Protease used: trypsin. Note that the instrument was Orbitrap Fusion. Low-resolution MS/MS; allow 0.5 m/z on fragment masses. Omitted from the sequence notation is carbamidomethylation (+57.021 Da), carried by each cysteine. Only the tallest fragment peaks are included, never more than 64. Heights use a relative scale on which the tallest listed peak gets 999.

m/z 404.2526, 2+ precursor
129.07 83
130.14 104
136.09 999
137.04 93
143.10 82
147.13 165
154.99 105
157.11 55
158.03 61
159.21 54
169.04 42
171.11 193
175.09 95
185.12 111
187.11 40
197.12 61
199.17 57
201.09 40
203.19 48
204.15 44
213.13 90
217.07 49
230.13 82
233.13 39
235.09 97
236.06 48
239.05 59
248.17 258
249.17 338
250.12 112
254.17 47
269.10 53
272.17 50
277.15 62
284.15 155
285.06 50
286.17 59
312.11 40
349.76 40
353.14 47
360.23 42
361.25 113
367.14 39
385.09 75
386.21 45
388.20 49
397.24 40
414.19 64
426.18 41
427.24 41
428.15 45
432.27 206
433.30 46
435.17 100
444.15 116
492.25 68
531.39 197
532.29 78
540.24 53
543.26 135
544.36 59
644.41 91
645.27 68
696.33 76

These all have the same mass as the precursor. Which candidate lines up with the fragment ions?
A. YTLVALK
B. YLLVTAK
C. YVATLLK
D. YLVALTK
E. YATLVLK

Final answer: D, YLVALTK.

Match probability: 99%
Annotation: 129.07 y1-H2O, 147.13 y1, 230.13 y2-H2O, 248.17 y2, 249.17 a2, 277.15 b2, 361.25 y3, 432.27 y4, 433.30 y4+i, 531.39 y5, 532.29 y5+i, 644.41 y6